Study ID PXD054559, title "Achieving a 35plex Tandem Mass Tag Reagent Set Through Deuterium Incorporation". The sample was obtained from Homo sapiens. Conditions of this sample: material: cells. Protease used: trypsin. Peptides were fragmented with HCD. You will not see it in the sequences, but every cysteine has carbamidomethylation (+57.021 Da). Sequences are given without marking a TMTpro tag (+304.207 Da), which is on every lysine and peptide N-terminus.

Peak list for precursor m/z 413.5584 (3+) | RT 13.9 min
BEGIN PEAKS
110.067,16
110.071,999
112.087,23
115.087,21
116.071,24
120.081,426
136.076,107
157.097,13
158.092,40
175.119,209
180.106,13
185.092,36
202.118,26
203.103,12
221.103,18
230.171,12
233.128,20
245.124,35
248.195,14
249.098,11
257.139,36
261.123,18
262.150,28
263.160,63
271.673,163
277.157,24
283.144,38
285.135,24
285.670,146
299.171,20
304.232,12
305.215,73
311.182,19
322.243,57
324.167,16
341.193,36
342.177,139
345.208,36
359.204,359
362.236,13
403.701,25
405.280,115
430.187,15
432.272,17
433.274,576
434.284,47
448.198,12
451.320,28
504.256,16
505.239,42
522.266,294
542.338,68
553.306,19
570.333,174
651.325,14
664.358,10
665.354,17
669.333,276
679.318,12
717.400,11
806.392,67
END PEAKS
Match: QHFYPSR (0.99)
Modifications: only the fixed ones
Molecular formula: C51[13C]7H84N14[15N]2O14
Theoretical neutral mass: 1237.6528 Da
Matched intensity: 86%
Species: Homo sapiens
Order not fixed by the main ion series: none
Identified fragments:
* 110.071 = immonium H
* 433.274 = b1
* 120.081 = immonium F
* 359.204 = y3
* 522.266 = y4
* 669.333 = y5
* 175.119 = y1
* 570.333 = b2
* 285.670 = b2 2+
* 342.177 = y3-NH3
* 405.280 = a1
* 136.076 = immonium Y
* 305.215 = intact tag
* 542.338 = a2
* 806.392 = y6
* 505.239 = y4-NH3
* 158.092 = y1-NH3
* 185.092 = internal PS
* 257.139 = internal HF-CO
* 341.193 = y3-H2O
* 245.124 = y2-NH3
* 262.150 = y2
* 403.701 = y6 2+
* 285.135 = internal HF
* 277.157 = b2-NH3 2+
* 112.087 = immonium R-NH3
* 233.128 = internal YP-CO
* 553.306 = b2-NH3
* 261.123 = internal YP
* 504.256 = y4-H2O
* 651.325 = y5-H2O
* 157.097 = internal PS-CO
* 180.106 = y3 2+
* 448.198 = internal HFY
* 717.400 = b3